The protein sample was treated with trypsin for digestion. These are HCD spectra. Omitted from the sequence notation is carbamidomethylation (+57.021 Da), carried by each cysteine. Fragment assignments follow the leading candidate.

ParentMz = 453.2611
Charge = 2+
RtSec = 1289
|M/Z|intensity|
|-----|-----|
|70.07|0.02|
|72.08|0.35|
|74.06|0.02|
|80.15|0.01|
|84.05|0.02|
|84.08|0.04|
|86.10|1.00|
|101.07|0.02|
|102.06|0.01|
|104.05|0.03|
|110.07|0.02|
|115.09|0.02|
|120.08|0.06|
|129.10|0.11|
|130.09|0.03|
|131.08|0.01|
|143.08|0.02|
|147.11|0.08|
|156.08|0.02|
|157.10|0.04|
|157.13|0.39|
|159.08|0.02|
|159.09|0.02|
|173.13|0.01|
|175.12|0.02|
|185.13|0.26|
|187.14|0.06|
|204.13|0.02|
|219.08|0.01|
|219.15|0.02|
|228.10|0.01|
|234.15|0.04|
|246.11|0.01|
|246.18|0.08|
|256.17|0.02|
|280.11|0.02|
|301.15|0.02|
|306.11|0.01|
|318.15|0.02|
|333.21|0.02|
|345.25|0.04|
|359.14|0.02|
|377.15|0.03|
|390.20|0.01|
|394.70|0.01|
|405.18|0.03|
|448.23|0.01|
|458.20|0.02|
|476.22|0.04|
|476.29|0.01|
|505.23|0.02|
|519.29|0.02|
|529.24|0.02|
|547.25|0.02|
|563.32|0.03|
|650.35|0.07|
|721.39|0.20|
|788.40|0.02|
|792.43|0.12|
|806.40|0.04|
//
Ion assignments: imm. V at 72.08; imm. K-NH3 at 84.08; imm. L/I at 86.10; imm. M at 104.05; internal AA-CO at 115.09; y1-H2O at 129.10; y1-NH3 at 130.09; internal AS-CO at 131.08; internal AA at 143.08; y1 at 147.11; a2 at 157.13; internal AS at 159.08; b2 at 185.13; internal SM at 219.08; internal ASS-H2O at 228.10; internal ASS at 246.11; y2 at 246.18; b3 at 256.17; internal SSM at 306.11; internal SMV at 318.15; y3 at 345.25; internal ASSM at 377.15; internal SSMV at 405.18; y4 at 476.29; y5 at 563.32; y6 at 650.35; y7 at 721.39; y8 at 792.43
Rank 1: LAASSMVVK, secure, 99%
Mods: none | Elemental formula: C39H72N10O12S | Theoretical neutral mass: 904.5052 Da | Share of listed intensity explained: 81% | Order taken from the database: none